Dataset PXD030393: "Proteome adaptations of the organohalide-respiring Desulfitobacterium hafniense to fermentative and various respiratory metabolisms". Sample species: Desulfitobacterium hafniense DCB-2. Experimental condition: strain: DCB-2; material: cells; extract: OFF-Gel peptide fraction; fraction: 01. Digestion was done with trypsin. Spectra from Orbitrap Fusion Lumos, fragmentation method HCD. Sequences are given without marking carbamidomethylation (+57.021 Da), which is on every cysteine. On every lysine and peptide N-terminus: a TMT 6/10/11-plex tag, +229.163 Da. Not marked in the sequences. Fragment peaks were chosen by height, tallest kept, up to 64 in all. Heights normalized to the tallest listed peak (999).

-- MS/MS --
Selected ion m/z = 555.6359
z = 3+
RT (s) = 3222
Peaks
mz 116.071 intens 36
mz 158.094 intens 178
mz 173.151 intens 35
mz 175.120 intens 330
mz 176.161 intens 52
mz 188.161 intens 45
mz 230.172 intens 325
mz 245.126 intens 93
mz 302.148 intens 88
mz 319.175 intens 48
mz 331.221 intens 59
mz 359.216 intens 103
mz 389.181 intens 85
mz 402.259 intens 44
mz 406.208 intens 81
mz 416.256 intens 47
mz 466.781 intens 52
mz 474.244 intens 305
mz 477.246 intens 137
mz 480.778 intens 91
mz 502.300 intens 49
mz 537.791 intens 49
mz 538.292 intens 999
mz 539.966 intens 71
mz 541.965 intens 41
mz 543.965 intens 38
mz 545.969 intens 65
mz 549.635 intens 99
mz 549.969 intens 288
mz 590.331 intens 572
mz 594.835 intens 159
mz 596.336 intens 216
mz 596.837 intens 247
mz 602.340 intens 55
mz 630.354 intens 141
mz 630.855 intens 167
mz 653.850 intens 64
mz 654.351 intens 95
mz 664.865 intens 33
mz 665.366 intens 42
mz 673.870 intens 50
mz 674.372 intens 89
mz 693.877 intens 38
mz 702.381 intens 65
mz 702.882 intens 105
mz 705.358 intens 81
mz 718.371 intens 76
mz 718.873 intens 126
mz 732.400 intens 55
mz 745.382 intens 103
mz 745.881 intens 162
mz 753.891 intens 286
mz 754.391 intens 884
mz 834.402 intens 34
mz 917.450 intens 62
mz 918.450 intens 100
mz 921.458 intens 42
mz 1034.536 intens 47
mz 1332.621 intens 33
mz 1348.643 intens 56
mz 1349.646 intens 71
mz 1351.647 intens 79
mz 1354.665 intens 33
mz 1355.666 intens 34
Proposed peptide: EDKEDIASGSR
Match confidence: 0.99
PTMs: only the fixed ones; Calculated mass: 1663.8783 Da; Precursor error: +4.6 ppm; Explained intensity: 62%; Cleavages seen: 10 of 10; Source protein: Dihydroorotase (pyrC, B8FT12); Position in protein: 77-87; Taxon: Desulfitobacterium hafniense; Neutral mass: 1663.886 Da; Residues the ladder does not order: none
Ion assignments: 158.09 is y1-NH3; 175.12 is y1; 230.17 is tag ion; 245.13 is y2-NH3; 302.15 is y3-NH3; 319.18 is y3; 331.22 is a1; 359.22 is b1; 389.18 is y4-NH3; 406.21 is y4; 416.26 is b3^2; 474.24 is b2; 477.25 is y5; 480.78 is b4^2; 538.29 is b5^2; 549.64 is p-H2O^3; 590.33 is y6; 594.84 is b6^2; 596.34 is y9^2; 596.84 is y9^2 isotope; 602.34 is int. DKE; 630.35 is b7^2; 630.86 is b7^2 isotope; 653.85 is y10^2; 654.35 is y10^2 isotope; 664.87 is b8-H2O^2; 665.37 is b8-H2O^2 isotope; 673.87 is b8^2; 702.38 is b9^2; 702.88 is b9^2 isotope; 705.36 is y7; 834.40 is y8